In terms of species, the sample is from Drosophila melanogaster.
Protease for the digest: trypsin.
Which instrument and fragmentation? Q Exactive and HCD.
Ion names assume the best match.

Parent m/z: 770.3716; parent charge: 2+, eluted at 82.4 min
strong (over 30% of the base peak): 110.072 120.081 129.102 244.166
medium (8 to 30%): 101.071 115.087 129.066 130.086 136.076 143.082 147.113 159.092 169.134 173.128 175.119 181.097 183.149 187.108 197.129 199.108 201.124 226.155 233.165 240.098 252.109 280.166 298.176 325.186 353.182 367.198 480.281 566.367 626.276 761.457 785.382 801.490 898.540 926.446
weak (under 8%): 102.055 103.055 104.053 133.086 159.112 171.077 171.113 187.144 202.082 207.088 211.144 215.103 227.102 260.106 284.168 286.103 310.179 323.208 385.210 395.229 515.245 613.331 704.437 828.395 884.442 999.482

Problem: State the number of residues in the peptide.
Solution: A total of 13 residues.

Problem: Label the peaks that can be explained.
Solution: 101.07 -> Imm-Q, 102.06 -> Imm-E, 120.08 -> Imm-F, 129.10 -> y1-H2O, 130.09 -> y1-NH3, 147.11 -> y1, 240.10 -> b2, 325.19 -> a3, 353.18 -> b3, 395.23 -> y3, 785.38 -> y6, 999.48 -> y8

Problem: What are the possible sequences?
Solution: [Gln->pyro-Glu]-QQLSTDVENFTFK (high, 99%)

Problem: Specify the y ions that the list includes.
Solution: y1, y3, y6 and y8.

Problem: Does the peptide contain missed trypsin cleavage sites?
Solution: There are none.

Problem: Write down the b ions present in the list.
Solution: b2 and b3.

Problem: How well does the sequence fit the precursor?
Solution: That is an error of +2.2 ppm, since the calculated m/z is 770.3699.